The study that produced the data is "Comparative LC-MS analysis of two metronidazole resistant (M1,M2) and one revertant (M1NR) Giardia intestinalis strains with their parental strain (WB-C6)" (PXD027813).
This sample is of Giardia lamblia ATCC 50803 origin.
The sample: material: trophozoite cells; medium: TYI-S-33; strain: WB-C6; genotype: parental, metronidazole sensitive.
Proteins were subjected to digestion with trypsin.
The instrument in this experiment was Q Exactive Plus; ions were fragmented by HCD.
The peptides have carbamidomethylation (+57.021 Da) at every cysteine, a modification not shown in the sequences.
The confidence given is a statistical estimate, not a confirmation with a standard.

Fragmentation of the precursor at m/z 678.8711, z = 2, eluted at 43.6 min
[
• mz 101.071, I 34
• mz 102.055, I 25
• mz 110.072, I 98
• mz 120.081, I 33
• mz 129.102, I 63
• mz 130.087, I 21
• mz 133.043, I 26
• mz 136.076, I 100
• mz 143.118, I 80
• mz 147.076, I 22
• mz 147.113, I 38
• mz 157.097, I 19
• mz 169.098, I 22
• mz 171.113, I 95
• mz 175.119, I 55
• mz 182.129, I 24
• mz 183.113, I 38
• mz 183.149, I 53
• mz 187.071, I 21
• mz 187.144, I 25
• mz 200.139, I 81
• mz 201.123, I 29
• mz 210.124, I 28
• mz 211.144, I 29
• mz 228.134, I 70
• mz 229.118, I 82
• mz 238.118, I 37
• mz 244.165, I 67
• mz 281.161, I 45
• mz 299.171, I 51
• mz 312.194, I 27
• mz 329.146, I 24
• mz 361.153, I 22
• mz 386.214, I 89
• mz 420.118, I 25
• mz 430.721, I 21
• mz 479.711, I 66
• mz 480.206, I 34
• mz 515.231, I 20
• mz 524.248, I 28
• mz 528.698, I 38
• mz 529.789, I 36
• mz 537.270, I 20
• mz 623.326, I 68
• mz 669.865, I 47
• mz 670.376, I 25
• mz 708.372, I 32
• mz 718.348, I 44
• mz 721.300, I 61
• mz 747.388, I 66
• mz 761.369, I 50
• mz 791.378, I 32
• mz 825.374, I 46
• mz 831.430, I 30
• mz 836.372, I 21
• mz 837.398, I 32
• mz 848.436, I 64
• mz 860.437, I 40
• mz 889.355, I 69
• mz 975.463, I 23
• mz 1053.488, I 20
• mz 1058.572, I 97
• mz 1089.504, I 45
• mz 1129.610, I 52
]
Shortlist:
- QVAPITPDTSVTK (90%)
Modifications: none | Monoisotopic mass: 1355.7296 Da | Precursor mass error: -1.5 ppm | Explained intensity: 29% | Bonds covered: 5 of 12 | Source protein: Suppressor of actin 1 (GL50803_008589, A8BB34) | Neutral mass: 1355.728 Da | Order not shown by the fragments: Q1-V2, P4-I5, P7-T12
Annotated peaks:
| m/z | ion |
|---|---|
| 101.071 | a1+ |
| 129.102 | y1-H2O+ |
| 130.087 | y1-NH3+ |
| 147.113 | y1+ |
| 200.139 | a2+ |
| 210.124 | b2-H2O+ |
| 228.134 | b2+ |
| 281.161 | b3-H2O+ |
| 299.171 | b3+ |
| 312.194 | internal-PIT |
| 529.789 | y10++ |
| 669.865 | prec-H2O++ |
| 747.388 | y7+ |
| 848.436 | y8+ |
| 1058.572 | y10+ |
| 1129.610 | y11+ |
Likely co-fragmented peptide: VAVNDVSSDEVPK (2+, m/z 679.84): b2+ 171.113, y2+ 244.165, y7+ 761.369, y8+ 860.437, y9+ 975.463, y10+ 1089.504